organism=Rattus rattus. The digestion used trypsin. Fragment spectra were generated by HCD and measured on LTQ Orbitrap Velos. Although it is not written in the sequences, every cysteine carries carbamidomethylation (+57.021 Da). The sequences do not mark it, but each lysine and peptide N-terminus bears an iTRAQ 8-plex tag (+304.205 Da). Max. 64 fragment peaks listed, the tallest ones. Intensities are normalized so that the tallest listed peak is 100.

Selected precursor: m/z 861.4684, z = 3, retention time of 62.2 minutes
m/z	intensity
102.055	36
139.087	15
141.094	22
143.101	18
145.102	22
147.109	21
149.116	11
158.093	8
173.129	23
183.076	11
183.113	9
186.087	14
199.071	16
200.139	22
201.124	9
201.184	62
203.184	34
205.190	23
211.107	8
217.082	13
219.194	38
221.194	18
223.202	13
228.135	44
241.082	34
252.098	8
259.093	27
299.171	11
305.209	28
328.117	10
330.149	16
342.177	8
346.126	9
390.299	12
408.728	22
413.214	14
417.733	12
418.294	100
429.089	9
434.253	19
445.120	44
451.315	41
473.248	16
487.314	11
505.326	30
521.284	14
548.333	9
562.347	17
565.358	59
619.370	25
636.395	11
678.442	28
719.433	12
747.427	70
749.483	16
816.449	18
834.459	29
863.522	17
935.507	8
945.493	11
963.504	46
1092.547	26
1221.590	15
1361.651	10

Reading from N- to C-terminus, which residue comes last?
Lysine, i.e. K.

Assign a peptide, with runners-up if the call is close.
LSGGQSEEEASINLNAINK, probability 99%

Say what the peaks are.
451.315 is y1+; 565.358 is y2+; 678.442 is y3+; 749.483 is y4+; 863.522 is y5+; 418.294 is b1+; 505.326 is b2+; 562.347 is b3+; 619.370 is b4+; 747.427 is b5+; 834.459 is b6+; 963.504 is b7+; 1092.547 is b8+; 1221.590 is b9+; 548.333 is y2-NH3+; 487.314 is b2-H2O+; 816.449 is b6-H2O+; 945.493 is b7-H2O+; 1361.651 is b11-H2O+; 390.299 is a1+; 719.433 is a5+; 935.507 is a7+; 158.093 is internal-GQ-CO; 173.129 is internal-SI-CO; 183.113 is internal-SI-H2O; 186.087 is internal-GQ; 199.071 is internal-SE-H2O; 200.139 is internal-IN-CO; 201.124 is internal-SI; 217.082 is internal-SE; 228.135 is internal-IN; 241.082 is internal-EE-H2O; 259.093 is internal-EE; 299.171 is internal-LNA; 328.117 is internal-SEE-H2O; 342.177 is internal-NLN; 346.126 is internal-SEE; 413.214 is internal-NLNA; 102.055 is immonium E; 305.209 is tag ion

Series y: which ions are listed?
y1, y2, y3, y4 and y5.

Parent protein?
Fructose-bisphosphate aldolase A (Aldoa, P05065, Rattus norvegicus), residues 271 to 289 (shared; other genes: 1).

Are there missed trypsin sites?
Zero missed sites.